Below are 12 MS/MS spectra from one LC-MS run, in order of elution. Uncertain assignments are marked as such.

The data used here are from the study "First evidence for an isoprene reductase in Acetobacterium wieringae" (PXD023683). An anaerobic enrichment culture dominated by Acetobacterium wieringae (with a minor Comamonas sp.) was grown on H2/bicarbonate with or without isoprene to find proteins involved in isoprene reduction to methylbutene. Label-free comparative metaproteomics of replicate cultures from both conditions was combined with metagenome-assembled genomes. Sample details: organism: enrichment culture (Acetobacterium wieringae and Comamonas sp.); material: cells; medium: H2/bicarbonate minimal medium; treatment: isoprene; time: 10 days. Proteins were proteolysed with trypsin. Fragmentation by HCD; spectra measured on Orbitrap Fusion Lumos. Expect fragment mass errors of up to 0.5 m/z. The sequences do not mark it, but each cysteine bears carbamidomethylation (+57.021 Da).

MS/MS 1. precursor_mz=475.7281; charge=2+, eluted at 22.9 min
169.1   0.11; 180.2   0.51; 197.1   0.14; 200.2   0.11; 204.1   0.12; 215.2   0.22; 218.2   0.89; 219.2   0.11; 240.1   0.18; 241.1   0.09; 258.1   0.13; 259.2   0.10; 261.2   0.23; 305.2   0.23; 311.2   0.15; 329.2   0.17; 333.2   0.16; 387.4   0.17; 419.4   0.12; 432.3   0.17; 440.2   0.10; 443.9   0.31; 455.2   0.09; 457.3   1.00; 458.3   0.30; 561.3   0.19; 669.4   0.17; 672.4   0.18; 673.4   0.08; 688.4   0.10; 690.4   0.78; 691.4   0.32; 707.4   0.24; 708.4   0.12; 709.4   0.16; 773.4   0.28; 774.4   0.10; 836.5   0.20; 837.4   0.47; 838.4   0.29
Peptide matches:
- LM[+15.9949]EEVDAK 99%
Explained intensity: 41%
Peaks accounted for:
m/z 200.2: y2-H2O
m/z 218.2: y2
m/z 261.2: b2
m/z 333.2: y3
m/z 419.4: y7 2+
m/z 432.3: y4
m/z 561.3: y5
m/z 672.4: y6-H2O
m/z 690.4: y6
m/z 691.4: y6 iso1
m/z 837.4: y7
m/z 838.4: y7 iso1

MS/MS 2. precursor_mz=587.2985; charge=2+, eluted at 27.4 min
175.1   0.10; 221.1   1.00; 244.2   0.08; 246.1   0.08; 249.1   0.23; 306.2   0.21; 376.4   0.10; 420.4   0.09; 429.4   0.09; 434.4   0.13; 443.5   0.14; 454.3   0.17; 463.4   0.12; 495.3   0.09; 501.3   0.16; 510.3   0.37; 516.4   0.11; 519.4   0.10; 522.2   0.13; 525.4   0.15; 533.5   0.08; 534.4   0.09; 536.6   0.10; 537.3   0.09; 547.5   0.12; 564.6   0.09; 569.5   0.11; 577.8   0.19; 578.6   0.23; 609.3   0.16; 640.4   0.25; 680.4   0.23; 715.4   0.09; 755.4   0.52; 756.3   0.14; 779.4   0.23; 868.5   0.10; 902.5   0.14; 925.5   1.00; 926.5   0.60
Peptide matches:
- TFGIDGEHAVK 99%
Explained intensity: 59%
Peaks accounted for:
m/z 221.1: a2
m/z 246.1: y2
m/z 249.1: b2
m/z 306.2: b3
m/z 429.4: b8 2+
m/z 454.3: y4
m/z 463.4: y9 2+
m/z 534.4: b5
m/z 578.6: p-H2O 2+
m/z 640.4: y6
m/z 755.4: y7
m/z 756.3: y7 iso1
m/z 868.5: y8
m/z 925.5: y9
m/z 926.5: y9 iso1

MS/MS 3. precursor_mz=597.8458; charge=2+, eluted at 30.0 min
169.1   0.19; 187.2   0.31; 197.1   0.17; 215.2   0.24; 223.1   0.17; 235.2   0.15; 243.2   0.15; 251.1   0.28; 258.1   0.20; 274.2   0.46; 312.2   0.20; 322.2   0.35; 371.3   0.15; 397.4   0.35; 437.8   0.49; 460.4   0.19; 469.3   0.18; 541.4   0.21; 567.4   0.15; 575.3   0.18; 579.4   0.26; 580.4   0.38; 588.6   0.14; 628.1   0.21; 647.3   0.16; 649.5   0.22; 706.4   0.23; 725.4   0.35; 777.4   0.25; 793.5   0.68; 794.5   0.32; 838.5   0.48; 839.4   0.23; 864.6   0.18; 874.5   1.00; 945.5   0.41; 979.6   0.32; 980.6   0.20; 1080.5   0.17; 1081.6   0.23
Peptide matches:
- LGSVLEIAHQK 90%
Explained intensity: 19%
Peaks accounted for:
m/z 258.1: b3
m/z 469.3: y8 2+
m/z 541.4: y10 2+
m/z 579.4: y5-NH3
m/z 725.4: y6
m/z 838.5: y7
m/z 839.4: y7 iso1
m/z 1081.6: y10

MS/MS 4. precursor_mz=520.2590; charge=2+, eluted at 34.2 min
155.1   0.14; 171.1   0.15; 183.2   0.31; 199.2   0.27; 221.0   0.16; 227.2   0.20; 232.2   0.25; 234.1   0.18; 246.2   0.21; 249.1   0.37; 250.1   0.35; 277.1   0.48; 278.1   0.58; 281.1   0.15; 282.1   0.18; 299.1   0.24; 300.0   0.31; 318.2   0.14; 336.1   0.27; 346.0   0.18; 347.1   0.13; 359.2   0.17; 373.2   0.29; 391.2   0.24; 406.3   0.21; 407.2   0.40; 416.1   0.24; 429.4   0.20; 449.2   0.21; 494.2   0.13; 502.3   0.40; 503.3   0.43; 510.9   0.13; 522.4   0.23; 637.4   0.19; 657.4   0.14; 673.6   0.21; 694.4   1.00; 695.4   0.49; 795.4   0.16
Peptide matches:
- [-17.0265]-QAYGDYLVK 99%
Explained intensity: 30%
Peaks accounted for:
m/z 155.1: a2
m/z 183.2: b2
m/z 246.2: y2
m/z 318.2: a3
m/z 346.0: b3
m/z 359.2: y3
m/z 429.4: y7 2+
m/z 522.4: y4
m/z 637.4: y5
m/z 694.4: y6
m/z 695.4: y6 iso1

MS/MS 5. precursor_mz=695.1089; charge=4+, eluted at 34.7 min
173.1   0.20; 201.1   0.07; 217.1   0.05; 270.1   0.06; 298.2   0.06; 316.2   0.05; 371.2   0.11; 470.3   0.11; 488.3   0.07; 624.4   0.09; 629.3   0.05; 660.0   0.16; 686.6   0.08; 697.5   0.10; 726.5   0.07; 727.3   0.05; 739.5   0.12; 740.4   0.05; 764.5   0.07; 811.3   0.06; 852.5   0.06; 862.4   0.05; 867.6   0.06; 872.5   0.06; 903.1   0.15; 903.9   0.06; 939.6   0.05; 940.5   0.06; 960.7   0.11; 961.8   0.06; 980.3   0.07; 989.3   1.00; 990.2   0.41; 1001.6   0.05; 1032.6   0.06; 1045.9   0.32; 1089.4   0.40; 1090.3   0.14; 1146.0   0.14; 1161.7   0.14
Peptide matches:
- ATDTVLSIGDAIRPGANADSLDQAHLR 99%
Explained intensity: 64%
Peaks accounted for:
m/z 173.1: b2
m/z 270.1: b3-H2O
m/z 371.2: b4-H2O
m/z 470.3: b5-H2O or y8 2+
m/z 488.3: b5
m/z 624.4: y5
m/z 660.0: y19 3+
m/z 739.5: y6
m/z 740.4: y6 iso1
m/z 852.5: y7
m/z 867.6: y16 2+
m/z 903.1: y17 2+
m/z 939.6: y8
m/z 960.7: y18 2+
m/z 989.3: y19 2+
m/z 1045.9: y20 2+
m/z 1089.4: y21 2+
m/z 1146.0: y22 2+

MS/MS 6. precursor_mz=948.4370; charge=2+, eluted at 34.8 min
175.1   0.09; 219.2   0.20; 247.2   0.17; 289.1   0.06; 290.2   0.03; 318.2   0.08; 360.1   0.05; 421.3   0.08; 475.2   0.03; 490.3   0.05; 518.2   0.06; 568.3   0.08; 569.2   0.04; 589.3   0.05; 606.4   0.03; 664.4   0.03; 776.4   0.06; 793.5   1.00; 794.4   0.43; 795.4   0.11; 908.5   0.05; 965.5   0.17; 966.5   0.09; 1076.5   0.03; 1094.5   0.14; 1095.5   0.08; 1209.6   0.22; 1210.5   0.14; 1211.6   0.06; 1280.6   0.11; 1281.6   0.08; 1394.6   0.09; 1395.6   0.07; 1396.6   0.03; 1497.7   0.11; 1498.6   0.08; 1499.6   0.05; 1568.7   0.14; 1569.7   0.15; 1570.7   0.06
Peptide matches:
- MHDFGIIGMTEPQYEK 45%
- QNKSYRPIDAGTCDDR 15%
- another sequence or form 40%
Another sequence also explains some of the peaks.
Peaks accounted for under the best match:
m/z 421.3: y3-H2O
m/z 589.3: y10-H2O 2+
m/z 664.4: y5
m/z 776.4: y6-NH3
m/z 793.5: y6
m/z 794.4: y6 iso1

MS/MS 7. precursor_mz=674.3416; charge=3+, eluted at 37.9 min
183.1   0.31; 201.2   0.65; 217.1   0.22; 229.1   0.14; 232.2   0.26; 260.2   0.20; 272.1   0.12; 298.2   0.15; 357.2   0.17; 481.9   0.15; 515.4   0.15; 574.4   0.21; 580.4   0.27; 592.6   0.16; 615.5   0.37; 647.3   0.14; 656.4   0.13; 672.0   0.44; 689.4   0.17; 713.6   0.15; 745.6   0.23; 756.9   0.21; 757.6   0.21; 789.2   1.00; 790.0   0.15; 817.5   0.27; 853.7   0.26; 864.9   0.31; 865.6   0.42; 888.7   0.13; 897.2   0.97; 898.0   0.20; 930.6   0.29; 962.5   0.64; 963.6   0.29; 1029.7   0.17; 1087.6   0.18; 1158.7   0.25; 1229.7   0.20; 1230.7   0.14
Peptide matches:
- EVSESM[+15.9949]LAEVLKDANELK 99%
Explained intensity: 57%
Peaks accounted for:
m/z 201.2: a2
m/z 229.1: b2
m/z 260.2: y2
m/z 298.2: b3-H2O
m/z 515.4: y9 2+
m/z 574.4: y5
m/z 615.5: y11 2+
m/z 672.0: y12 2+
m/z 689.4: y6
m/z 745.6: y13 2+
m/z 789.2: y14 2+
m/z 817.5: y7
m/z 853.7: y15 2+
m/z 897.2: y16 2+
m/z 930.6: y8
m/z 1029.7: y9
m/z 1158.7: y10
m/z 1229.7: y11
m/z 1230.7: y11 iso1

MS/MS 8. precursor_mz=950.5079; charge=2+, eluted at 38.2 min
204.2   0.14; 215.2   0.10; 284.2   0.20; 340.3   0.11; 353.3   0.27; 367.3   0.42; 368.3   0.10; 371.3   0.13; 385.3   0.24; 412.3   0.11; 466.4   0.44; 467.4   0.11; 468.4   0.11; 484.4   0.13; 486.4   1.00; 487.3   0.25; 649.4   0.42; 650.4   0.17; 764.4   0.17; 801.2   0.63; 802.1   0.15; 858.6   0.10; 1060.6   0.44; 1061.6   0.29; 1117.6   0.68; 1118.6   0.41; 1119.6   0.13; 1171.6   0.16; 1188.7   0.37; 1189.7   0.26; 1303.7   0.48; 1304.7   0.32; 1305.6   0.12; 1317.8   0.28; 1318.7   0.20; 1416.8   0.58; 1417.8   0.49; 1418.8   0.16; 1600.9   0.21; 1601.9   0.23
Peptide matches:
- GIITVLDAGPAQDYPLEK 99%
Explained intensity: 74%
Peaks accounted for:
m/z 284.2: b3
m/z 367.3: b4-H2O
m/z 368.3: b4-H2O iso1
m/z 371.3: y3-H2O
m/z 385.3: b4
m/z 466.4: b5-H2O
m/z 467.4: b5-H2O iso1
m/z 468.4: y4-H2O
m/z 484.4: b5
m/z 486.4: y4
m/z 487.3: y4 iso1
m/z 649.4: y5
m/z 650.4: y5 iso1
m/z 764.4: y6
m/z 1060.6: y9
m/z 1061.6: y9 iso1
m/z 1117.6: y10
m/z 1118.6: y10 iso1
m/z 1171.6: y11-NH3
m/z 1188.7: y11
m/z 1189.7: y11 iso1
m/z 1303.7: y12
m/z 1304.7: y12 iso1
m/z 1416.8: y13
m/z 1417.8: y13 iso1

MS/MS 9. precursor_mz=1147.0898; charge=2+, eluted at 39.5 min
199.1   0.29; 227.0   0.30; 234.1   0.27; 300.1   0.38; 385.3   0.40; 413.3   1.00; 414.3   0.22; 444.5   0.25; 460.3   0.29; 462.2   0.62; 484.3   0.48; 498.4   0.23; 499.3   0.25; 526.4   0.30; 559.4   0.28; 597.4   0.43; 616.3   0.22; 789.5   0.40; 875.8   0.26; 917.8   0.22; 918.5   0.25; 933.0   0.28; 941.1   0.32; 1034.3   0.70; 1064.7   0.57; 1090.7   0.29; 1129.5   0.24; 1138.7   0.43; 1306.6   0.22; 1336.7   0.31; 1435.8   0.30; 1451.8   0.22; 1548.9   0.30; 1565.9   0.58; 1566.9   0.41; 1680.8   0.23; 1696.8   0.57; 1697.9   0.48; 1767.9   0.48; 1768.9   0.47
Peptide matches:
- ILADLAMNDSNAFKDLVEVSK 99%
Explained intensity: 72%
Peaks accounted for:
m/z 199.1: a2
m/z 234.1: y2
m/z 385.3: a4
m/z 413.3: b4
m/z 414.3: b4 iso1
m/z 462.2: y4
m/z 498.4: a5
m/z 526.4: b5
m/z 559.4: y10-H2O 2+
m/z 597.4: b6
m/z 616.3: y11-H2O 2+
m/z 789.5: y7
m/z 875.8: y16-H2O 2+
m/z 917.8: y8
m/z 941.1: y17 2+
m/z 1034.3: y19 2+
m/z 1064.7: y9
m/z 1090.7: y20 2+
m/z 1336.7: y12
m/z 1451.8: y13
m/z 1565.9: y14
m/z 1566.9: y14 iso1
m/z 1696.8: y15
m/z 1697.9: y15 iso1
m/z 1767.9: y16
m/z 1768.9: y16 iso1

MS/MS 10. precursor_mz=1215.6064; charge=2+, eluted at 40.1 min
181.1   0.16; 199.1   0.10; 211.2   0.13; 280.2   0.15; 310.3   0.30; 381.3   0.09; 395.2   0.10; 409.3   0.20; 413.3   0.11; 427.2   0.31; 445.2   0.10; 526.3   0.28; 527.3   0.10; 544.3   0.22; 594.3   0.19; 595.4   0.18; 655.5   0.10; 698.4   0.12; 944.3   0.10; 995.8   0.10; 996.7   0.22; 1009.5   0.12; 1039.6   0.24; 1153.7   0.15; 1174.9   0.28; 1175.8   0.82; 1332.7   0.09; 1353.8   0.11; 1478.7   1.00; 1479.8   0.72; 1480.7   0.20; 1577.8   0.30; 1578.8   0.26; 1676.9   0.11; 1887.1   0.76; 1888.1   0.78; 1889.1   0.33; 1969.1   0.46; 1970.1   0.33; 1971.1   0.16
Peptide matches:
- MDPTVPLVVPEVNPEDLDWHK 90%
Explained intensity: 52%
Peaks accounted for:
m/z 427.2: b4-H2O
m/z 445.2: b4
m/z 526.3: b5-H2O
m/z 527.3: b5-H2O iso1
m/z 544.3: b5
m/z 698.4: y5
m/z 944.3: y16 2+
m/z 1039.6: y8
m/z 1153.7: y9
m/z 1478.7: y12
m/z 1479.8: y12 iso1
m/z 1577.8: y13
m/z 1578.8: y13 iso1
m/z 1676.9: y14
m/z 1887.1: y16
m/z 1888.1: y16 iso1

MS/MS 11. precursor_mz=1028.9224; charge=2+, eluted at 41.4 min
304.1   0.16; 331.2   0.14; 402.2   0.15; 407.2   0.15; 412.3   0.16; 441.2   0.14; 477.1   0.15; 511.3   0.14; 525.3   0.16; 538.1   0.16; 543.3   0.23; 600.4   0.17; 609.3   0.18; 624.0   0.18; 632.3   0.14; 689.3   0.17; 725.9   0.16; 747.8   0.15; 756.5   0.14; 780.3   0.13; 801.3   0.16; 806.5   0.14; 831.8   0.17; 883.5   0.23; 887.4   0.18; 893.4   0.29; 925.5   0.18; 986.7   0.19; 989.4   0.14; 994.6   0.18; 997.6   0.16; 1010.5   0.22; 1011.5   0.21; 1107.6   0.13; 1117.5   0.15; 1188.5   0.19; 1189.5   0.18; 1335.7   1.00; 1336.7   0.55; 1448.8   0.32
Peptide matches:
- YGTALDM[+15.9949]TADDMFAMMEK 90%
Explained intensity: 16%
Peaks accounted for:
m/z 407.2: y3
m/z 538.1: y4
m/z 609.3: y5
m/z 887.4: y7
m/z 1117.5: y9
m/z 1188.5: y10
m/z 1448.8: b13

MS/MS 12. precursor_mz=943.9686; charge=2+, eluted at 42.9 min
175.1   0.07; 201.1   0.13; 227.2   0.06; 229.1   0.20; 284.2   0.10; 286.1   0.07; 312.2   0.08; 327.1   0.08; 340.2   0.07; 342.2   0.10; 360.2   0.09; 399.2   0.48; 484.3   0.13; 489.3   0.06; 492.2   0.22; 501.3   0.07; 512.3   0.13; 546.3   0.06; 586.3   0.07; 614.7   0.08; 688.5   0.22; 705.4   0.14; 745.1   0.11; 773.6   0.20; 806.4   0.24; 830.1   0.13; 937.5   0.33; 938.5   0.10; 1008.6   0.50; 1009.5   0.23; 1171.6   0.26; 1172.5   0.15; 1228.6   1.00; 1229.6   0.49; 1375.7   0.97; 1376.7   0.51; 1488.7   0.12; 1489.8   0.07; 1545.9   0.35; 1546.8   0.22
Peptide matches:
- DLLGLFGYAMTSEEGKR 99%
Explained intensity: 91%
Peaks accounted for:
m/z 175.1: y1
m/z 201.1: a2
m/z 229.1: b2
m/z 286.1: y2-NH3
m/z 342.2: b3
m/z 360.2: y3
m/z 399.2: b4
m/z 484.3: a5
m/z 489.3: y4
m/z 512.3: b5
m/z 586.3: y10 2+
m/z 614.7: y11 2+
m/z 688.5: y12 2+ or a7
m/z 705.4: y6
m/z 745.1: y13 2+
m/z 773.6: y14 2+
m/z 806.4: y7
m/z 830.1: y15 2+
m/z 937.5: y8
m/z 938.5: y8 iso1
m/z 1008.6: y9
m/z 1009.5: y9 iso1
m/z 1171.6: y10
m/z 1172.5: y10 iso1
m/z 1228.6: y11
m/z 1229.6: y11 iso1
m/z 1375.7: y12
m/z 1376.7: y12 iso1
m/z 1488.7: y13
m/z 1489.8: y13 iso1
m/z 1545.9: y14
m/z 1546.8: y14 iso1